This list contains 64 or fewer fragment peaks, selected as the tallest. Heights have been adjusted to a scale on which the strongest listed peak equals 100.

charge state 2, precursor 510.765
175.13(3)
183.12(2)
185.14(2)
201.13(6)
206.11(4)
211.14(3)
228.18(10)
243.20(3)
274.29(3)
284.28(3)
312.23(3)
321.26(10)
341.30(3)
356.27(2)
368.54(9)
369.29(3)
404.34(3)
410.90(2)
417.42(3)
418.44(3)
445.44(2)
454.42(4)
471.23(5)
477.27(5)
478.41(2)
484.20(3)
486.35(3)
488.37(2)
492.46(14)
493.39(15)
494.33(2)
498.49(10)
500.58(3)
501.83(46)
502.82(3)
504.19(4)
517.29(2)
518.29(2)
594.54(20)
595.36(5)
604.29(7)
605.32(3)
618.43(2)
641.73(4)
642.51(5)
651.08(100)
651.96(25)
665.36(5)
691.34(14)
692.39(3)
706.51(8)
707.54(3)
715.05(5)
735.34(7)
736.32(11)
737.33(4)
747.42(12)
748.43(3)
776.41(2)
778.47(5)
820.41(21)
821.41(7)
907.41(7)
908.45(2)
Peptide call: LSESSLEQK (high)
Modifications: none
Molecular formula: C42H73N11O18
Theoretical neutral mass: 1019.5135 Da
Matched intensity: 26%
Cleavages seen: 6 of 8
Precursor neutral mass: 1019.515 Da
Order not fixed by the main ion series: E7-K9
Peak assignments: 183.12 b2-H2O | 201.13 b2 | 312.23 b3-H2O | 404.34 y3 | 501.83 prec-H2O 2+ | 504.19 b5 | 517.29 y4 | 604.29 y5 | 605.32 y5 isotope | 691.34 y6 | 692.39 y6 isotope | 820.41 y7 | 821.41 y7 isotope | 907.41 y8 | 908.45 y8 isotope

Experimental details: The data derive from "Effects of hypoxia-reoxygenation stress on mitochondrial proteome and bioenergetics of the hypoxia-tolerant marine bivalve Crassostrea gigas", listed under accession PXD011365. The sample was obtained from Magallana gigas. Sample details: material: gill mitochondria; extract: phosphoprotein-enriched mitochondrial proteins. Digestion enzyme: trypsin. Low-resolution MS/MS; allow 0.5 m/z on fragment masses.